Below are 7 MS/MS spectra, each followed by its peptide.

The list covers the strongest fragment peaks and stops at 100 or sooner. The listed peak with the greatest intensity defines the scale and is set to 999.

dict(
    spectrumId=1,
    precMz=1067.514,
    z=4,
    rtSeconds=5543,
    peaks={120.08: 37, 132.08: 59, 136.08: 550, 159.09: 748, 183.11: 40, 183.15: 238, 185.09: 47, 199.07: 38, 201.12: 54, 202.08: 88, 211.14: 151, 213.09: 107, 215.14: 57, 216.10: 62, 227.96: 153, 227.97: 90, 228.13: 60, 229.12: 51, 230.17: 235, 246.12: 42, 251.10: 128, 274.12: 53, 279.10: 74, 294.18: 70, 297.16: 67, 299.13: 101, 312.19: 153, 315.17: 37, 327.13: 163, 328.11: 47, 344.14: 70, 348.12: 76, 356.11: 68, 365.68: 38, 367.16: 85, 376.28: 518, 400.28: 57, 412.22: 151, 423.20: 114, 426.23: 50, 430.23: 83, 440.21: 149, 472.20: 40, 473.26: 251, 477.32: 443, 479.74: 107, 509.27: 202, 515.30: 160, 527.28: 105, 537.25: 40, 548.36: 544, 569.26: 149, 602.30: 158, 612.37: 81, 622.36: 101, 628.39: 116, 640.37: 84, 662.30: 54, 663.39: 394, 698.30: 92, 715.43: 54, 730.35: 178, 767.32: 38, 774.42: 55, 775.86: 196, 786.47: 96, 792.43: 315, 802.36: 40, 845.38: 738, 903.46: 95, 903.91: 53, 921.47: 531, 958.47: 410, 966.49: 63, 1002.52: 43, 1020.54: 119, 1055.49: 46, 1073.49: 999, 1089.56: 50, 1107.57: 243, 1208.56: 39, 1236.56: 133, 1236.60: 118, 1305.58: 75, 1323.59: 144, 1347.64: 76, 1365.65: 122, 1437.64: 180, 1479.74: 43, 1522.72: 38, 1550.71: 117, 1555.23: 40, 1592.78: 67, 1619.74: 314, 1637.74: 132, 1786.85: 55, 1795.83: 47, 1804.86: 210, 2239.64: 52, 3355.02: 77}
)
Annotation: y1 (376.28) | y2 (477.32) | y3 (548.36) | y4 (663.39) | y5 (792.43) | y6 (921.47) | y7 (1020.54) | y8 (1107.57) | y9 (1236.60) | y10 (1365.65) | y12 (1592.78) | y14 (1804.86) | b3 (473.26) | b4 (602.30) | b5 (730.35) | b6 (845.38) | b7 (958.47) | b8 (1073.49) | b9 (1236.56) | b10 (1323.59) | b11 (1437.64) | b12 (1550.71) | b13 (1637.74) | y5-H2O (774.42) | y6-H2O (903.46) | y7-H2O (1002.52) | y8-H2O (1089.56) | y10-H2O (1347.64) | y14-H2O (1786.85) | b8-H2O (1055.49) | b10-H2O (1305.58) | b13-H2O (1619.74) | a9 (1208.56) | a12 (1522.72) | internal IS-H2O (183.11) | internal PI-CO (183.15) | internal PD-CO (185.09) | internal IS (201.12) | internal SN (202.08) | internal PI (211.14) | internal PD (213.09) | internal IT (215.14) | internal TGG (216.10) | internal NI (228.13) | internal DI (229.12) | internal SW-CO (246.12) | internal YS (251.10) | internal SW (274.12) | internal DY (279.10) | internal PIT-H2O (294.18) | internal SNI-H2O (297.16) | internal PIT (312.19) | internal SNI (315.17) | internal PDN (327.13) | internal DID (344.14) | internal PITGG (426.23) | internal LPDN (440.21) | internal QDID (472.20) | internal PITGGT (527.28) | internal PDNLE (569.26) | internal PDNLEE (698.30) | Y immonium (136.08) | W immonium (159.09) | whole tag (230.17)
Sequences that fit:
  (+229.16)-AGDEQDIDYSNISWPITGGTLPDNLEESVEEDATK(+229.16)	almost certain
Protein match: Lethal(2) giant larvae protein (l(2)gl, P08111); Protein positions: 399-433; Order not fixed by the main ion series: A1-D3, W14-L21, P22-D23, N24-L25

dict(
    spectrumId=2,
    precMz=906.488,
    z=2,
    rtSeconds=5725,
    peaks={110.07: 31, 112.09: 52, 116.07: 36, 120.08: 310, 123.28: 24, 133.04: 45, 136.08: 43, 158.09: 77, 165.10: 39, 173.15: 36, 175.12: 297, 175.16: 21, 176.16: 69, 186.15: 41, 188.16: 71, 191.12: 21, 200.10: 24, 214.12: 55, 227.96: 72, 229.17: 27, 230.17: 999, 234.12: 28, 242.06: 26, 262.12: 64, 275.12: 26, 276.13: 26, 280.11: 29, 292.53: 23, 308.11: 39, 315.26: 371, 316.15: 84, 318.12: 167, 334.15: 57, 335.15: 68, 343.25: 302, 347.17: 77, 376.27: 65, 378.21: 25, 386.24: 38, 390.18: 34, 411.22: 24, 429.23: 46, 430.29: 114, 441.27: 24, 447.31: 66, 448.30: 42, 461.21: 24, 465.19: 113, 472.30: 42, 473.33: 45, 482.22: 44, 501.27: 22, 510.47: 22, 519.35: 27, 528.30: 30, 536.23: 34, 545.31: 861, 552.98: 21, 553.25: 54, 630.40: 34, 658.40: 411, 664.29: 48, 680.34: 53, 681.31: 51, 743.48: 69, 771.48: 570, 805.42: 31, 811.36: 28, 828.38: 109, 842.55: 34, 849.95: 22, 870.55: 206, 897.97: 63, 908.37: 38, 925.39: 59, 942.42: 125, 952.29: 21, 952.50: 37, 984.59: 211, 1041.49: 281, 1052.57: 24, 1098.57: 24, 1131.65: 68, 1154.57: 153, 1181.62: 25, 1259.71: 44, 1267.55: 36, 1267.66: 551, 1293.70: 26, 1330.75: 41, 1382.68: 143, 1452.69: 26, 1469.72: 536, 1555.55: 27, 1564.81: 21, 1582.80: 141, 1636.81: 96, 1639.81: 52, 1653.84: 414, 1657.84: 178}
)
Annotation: y1 (175.12) | y2 (335.15) | y3 (482.22) | y4 (553.25) | y5 (681.31) | y6 (828.38) | y7 (942.42) | y8 (1041.49) | y9 (1154.57) | y10 (1267.66) | y11 (1382.68) | y12 (1469.72) | b1 (343.25) | b2 (430.29) | b3 (545.31) | b4 (658.40) | b5 (771.48) | b6 (870.55) | b7 (984.59) | b8 (1131.65) | b9 (1259.71) | b10 (1330.75) | y1-NH3 (158.09) | y2-NH3 (318.12) | y3-NH3 (465.19) | y4-NH3 (536.23) | y5-NH3 (664.29) | y6-NH3 (811.36) | y7-NH3 (925.39) | y12-NH3 (1452.69) | a1 (315.26) | a4 (630.40) | a5 (743.48) | a6 (842.55) | prec-NH3++ (897.97) | internal QA (200.10) | internal VN (214.12) | internal NF-CO (234.12) | internal NF (262.12) | internal FQ (276.13) | internal FC(+57.02)-CO (280.11) | internal FC(+57.02) (308.11) | internal SDL (316.15) | internal FQA (347.17) | internal NFQ (390.18) | internal SDLI (429.23) | internal DLIV (441.27) | internal NFQA (461.21) | R-NH3 immonium (112.09) | F immonium (120.08) | C(cam) immonium (133.04) | whole tag (230.17)
Sequences that fit:
  (+229.16)-ISDLIVNFQAFC(+57.02)R	almost certain
Order not fixed by the main ion series: none

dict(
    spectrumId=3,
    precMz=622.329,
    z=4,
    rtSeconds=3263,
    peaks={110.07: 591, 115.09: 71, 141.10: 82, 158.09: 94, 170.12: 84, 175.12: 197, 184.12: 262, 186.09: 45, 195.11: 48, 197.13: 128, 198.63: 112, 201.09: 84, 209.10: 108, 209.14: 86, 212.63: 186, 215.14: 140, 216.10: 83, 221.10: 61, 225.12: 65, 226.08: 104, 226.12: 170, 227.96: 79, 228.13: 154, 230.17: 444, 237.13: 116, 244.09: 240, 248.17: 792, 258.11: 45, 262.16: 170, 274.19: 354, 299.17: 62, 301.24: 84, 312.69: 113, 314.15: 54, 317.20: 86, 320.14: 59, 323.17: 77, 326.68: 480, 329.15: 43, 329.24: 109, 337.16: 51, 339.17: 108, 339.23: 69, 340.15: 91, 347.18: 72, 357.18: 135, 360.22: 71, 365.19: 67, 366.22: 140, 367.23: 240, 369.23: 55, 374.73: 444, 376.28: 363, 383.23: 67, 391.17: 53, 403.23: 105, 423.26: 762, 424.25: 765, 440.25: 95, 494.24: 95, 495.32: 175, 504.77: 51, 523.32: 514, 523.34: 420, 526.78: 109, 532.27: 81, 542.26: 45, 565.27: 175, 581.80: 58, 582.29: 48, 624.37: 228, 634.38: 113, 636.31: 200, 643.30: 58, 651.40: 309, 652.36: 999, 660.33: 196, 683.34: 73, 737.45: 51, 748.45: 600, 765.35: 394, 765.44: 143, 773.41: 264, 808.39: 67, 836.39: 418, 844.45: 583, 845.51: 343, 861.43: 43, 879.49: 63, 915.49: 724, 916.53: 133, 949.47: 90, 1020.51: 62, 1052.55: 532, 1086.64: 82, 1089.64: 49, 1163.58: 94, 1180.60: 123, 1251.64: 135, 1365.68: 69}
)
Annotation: y1 (175.12) | y2 (274.19) | y3 (403.23) | y4 (532.27) | y5 (660.33) | y6 (773.41) | y7 (844.45) | y8 (915.49) | y9 (1052.55) | y9++ (526.78) | y10 (1180.60) | y11 (1251.64) | y12 (1365.68) | y12++ (683.34) | y15++ (861.43) | b1 (367.23) | b1++ (184.12) | b2 (424.25) | b2++ (212.63) | b3 (523.32) | b3++ (262.16) | b4 (652.36) | b4++ (326.68) | b5 (765.44) | b5++ (383.23) | b6 (879.49) | b6++ (440.25) | b7++ (504.77) | y1-NH3 (158.09) | y5-NH3 (643.30) | y10-NH3 (1163.58) | y10-H2O++ (581.80) | y10-NH3++ (582.29) | a1 (339.23) | a3 (495.32) | a4 (624.37) | a5 (737.45) | internal NA (186.09) | internal HA (209.10) | internal NE-CO (216.10) | internal NE-H2O (226.08) | internal IN (228.13) | internal NE (244.09) | internal QE (258.11) | internal LNA (299.17) | internal NAQ (314.15) | internal AQH (337.16) | internal EIN-H2O (339.17) | internal EIN (357.18) | H immonium (110.07) | whole tag (230.17)
Sequences that fit:
  (+229.16)-HGVEINELNAQHAALQEEVR	almost certain
Order not fixed by the main ion series: none

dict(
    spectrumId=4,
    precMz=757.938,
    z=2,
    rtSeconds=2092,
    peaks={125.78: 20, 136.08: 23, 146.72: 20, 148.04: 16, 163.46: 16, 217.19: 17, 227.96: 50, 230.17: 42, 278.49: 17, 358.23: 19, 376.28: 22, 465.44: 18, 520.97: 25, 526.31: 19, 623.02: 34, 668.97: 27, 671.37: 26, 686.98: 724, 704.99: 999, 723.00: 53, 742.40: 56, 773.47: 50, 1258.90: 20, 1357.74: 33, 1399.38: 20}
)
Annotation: y1 (376.28) | y5 (773.47) | b1 (358.23) | b5 (671.37) | b6 (742.40) | whole tag (230.17)
Sequences that fit:
  (+229.16)-QAGGQAPQATK(+229.16)	highly likely
Protein match: DNA repair endonuclease XPF (mei-9, Q24087); Protein positions: 683-693; Order not fixed by the main ion series: A2-Q5, P7-T10

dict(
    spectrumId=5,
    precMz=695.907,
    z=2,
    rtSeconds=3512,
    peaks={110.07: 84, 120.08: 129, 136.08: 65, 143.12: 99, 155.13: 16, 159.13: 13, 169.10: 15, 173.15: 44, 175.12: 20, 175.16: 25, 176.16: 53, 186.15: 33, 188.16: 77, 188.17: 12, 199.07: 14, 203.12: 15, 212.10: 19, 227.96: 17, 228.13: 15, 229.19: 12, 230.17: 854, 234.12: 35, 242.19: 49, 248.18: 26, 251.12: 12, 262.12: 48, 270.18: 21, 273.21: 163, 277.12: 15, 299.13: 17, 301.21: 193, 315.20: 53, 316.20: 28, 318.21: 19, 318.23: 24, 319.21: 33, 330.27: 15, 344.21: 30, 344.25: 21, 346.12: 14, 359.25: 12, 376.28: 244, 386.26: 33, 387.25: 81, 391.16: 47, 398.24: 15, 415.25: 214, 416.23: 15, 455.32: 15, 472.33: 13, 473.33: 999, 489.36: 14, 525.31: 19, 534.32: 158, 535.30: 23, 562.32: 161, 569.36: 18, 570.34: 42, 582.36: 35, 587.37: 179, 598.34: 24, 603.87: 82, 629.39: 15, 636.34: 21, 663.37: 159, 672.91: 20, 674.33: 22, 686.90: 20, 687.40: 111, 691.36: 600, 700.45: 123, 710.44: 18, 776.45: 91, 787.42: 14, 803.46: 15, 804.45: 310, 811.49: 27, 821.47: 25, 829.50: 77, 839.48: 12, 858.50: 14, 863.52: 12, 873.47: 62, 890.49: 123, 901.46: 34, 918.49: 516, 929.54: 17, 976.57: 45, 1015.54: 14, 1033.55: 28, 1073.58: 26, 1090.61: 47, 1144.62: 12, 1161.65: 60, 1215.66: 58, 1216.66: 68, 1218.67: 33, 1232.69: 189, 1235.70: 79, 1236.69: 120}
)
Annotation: y1 (376.28) | y2 (473.33) | y3 (587.37) | y4 (700.45) | y5 (829.50) | y6 (976.57) | y7 (1090.61) | b1 (301.21) | b2 (415.25) | b3 (562.32) | b4 (691.36) | b5 (804.45) | b6 (918.49) | b7 (1015.54) | y1-NH3 (359.25) | y2-H2O (455.32) | y3-H2O (569.36) | y3-NH3 (570.34) | y5-H2O (811.49) | y7-NH3 (1073.58) | b4-NH3 (674.33) | b5-NH3 (787.42) | b6-NH3 (901.46) | a1 (273.21) | a2 (387.25) | a3 (534.32) | a4 (663.37) | a5 (776.45) | a6 (890.49) | prec-H2O++ (686.90) | prec-NH3++ (687.40) | internal NP (212.10) | internal LN (228.13) | internal NF-CO (234.12) | internal NF (262.12) | internal FE (277.12) | internal NFE (391.16) | F immonium (120.08) | whole tag (230.17)
Sequences that fit:
  (+229.16)-ANFELNPK(+229.16)	almost certain
Protein match: Protein transport protein Sec31A (Sec31, A0A0B4LEZ1); Protein positions: 454-461; Order not fixed by the main ion series: none

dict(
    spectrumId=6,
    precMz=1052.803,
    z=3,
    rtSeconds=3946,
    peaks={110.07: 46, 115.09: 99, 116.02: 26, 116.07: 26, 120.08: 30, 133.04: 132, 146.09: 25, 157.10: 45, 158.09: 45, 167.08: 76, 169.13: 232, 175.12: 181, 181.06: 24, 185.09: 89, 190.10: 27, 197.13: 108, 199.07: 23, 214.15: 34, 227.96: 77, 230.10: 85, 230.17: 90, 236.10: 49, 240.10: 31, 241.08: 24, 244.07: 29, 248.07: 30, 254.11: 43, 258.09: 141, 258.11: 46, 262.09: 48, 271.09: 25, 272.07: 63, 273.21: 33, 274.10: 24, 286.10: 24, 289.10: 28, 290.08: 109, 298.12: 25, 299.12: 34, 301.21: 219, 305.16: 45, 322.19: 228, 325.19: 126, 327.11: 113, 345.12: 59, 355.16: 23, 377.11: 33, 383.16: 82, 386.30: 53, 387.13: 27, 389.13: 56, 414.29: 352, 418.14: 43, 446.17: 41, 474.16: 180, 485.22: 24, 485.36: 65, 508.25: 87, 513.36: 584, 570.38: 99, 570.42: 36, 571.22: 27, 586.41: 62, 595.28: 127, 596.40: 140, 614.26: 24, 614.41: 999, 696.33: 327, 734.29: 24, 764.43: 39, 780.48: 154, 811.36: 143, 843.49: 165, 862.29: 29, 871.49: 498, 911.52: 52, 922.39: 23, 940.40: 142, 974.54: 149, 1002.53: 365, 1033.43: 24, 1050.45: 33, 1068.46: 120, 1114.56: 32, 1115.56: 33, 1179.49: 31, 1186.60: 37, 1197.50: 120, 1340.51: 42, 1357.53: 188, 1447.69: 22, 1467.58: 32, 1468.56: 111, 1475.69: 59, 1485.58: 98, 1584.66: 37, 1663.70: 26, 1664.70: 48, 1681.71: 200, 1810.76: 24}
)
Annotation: y1 (175.12) | y2 (322.19) | y4 (508.25) | y5 (595.28) | y6 (696.33) | y7 (811.36) | y8 (940.40) | y9 (1068.46) | y10 (1197.50) | y11 (1357.53) | y12 (1485.58) | y13 (1584.66) | y14 (1681.71) | y15 (1810.76) | b1 (301.21) | b2 (414.29) | b3 (513.36) | b4 (614.41) | b6 (871.49) | b7 (1002.53) | b11 (1475.69) | y1-NH3 (158.09) | y2-NH3 (305.16) | y8-H2O (922.39) | y9-H2O (1050.45) | y10-H2O (1179.49) | y11-NH3 (1340.51) | y12-H2O (1467.58) | y12-NH3 (1468.56) | y12-H2O++ (734.29) | y14-H2O (1663.70) | y14-NH3 (1664.70) | b4-H2O (596.40) | a1 (273.21) | a2 (386.30) | a3 (485.36) | a4 (586.41) | a6 (843.49) | a7 (974.54) | a11 (1447.69) | internal PS-CO (157.10) | internal PS-H2O (167.08) | internal PV-CO (169.13) | internal PS (185.09) | internal PV (197.13) | internal PC(+57.02)-CO (230.10) | internal EQ-H2O (240.10) | internal SC(+57.02) (248.07) | internal PC(+57.02) (258.09) | internal EQ (258.11) | internal C(+57.02)E-CO (262.09) | internal C(+57.02)E-H2O (272.07) | internal SGE (274.10) | internal QC(+57.02) (289.10) | internal C(+57.02)E (290.08) | internal PVQ (325.19) | internal PSC(+57.02)-H2O (327.11) | internal PSC(+57.02) (345.12) | internal SC(+57.02)E (377.11) | internal C(+57.02)EP (387.13) | internal PC(+57.02)M (389.13) | internal QC(+57.02)E (418.14) | internal PSC(+57.02)E (474.16) | internal PVQC(+57.02) (485.22) | internal PSC(+57.02)EP (571.22) | internal PVQC(+57.02)E (614.26) | F immonium (120.08) | C(cam) immonium (133.04) | whole tag (230.17)
Sequences that fit:
  (+229.16)-ALVTPC(+57.02)MPSC(+57.02)EPVQC(+57.02)EQEDTSGEFR	almost certain
Protein match: GH22837p (neo, Q9VAG2); Protein positions: 601-625; Order not fixed by the main ion series: P5-C6, P8-C10, G22-E23

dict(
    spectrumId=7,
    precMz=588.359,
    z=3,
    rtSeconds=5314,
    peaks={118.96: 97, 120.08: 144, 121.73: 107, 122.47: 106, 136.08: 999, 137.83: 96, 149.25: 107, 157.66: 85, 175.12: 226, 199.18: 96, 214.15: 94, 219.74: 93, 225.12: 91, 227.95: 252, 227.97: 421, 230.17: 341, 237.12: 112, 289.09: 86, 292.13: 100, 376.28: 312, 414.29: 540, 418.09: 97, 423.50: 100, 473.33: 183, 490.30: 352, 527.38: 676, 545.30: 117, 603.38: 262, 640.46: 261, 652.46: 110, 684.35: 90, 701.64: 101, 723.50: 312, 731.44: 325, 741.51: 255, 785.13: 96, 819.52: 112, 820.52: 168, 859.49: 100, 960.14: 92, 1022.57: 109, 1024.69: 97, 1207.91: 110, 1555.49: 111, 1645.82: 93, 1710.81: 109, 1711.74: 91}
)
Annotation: y1 (175.12) | y4 (490.30) | y5 (603.38) | y6 (731.44) | y7 (859.49) | y8 (1022.57) | b2 (414.29) | b3 (527.38) | b4 (640.46) | b5 (741.51) | b5-H2O (723.50) | internal YQ (292.13) | Y immonium (136.08) | whole tag (230.17)
Sequences that fit:
  (+229.16)-IALLTYQQITTLR	almost certain
Protein match: RE62284p (Ced-12, Q8MS15); Protein positions: 504-516; Order not fixed by the main ion series: I1-A2, T10-L12

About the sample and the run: Sample organism: Drosophila melanogaster. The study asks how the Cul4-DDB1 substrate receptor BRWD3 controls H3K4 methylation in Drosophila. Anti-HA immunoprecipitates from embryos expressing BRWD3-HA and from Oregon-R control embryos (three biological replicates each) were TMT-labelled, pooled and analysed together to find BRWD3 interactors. 18-24 h embryos lysed in NP40 buffer; anti-HA magnetic bead IP; methanol/chloroform precipitation, trypsin digestion, TMT10plex labelling, pooled; MudPIT (C18/SCX) nanoLC-MS/MS with data-dependent HCD on Orbitrap. The sample: material: embryos; time: 18-24 h after egg laying; extract: anti-HA immunoprecipitation; mixed conditions: BRWD3-HA IP and Oregon-R control IP, 3 replicates each. Enzyme used for proteolysis: trypsin. Fragment spectra were generated by HCD and measured on Orbitrap Fusion.